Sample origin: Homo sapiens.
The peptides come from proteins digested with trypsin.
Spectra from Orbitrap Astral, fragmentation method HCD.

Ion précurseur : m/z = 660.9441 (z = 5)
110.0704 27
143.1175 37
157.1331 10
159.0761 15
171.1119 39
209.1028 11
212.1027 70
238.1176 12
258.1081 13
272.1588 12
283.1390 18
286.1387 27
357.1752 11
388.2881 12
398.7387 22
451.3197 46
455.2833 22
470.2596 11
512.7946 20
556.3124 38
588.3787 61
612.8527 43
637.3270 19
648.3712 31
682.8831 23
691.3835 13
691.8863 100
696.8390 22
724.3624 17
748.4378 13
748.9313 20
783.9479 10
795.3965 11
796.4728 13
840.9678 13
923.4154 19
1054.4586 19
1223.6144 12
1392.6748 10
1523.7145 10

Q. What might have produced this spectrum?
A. VADALTNAVAHVDDMPNALSALSDLHAHK[TMTpro] (0.99)

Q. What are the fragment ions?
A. 451.32 y1, 588.38 y2, 796.47 y4, 398.74 y4++, 455.28 y5++, 512.79 y6++, 556.31 y7++, 612.85 y8++, 648.37 y9++, 691.89 y10++, 748.44 y11++, 783.95 y12++, 840.97 y13++, 1223.61 y20++, 171.11 b2, 286.14 b3, 357.18 b4, 470.26 b5, 1392.67 b14, 696.84 b14++, 1523.71 b15, 682.88 y10-H2O++, 143.12 a2, 159.08 int. SA, 209.10 int. AH, 212.10 int. PN, 258.11 int. ADA, 272.16 int. ALS, 283.14 int. PNA, 110.07 immonium H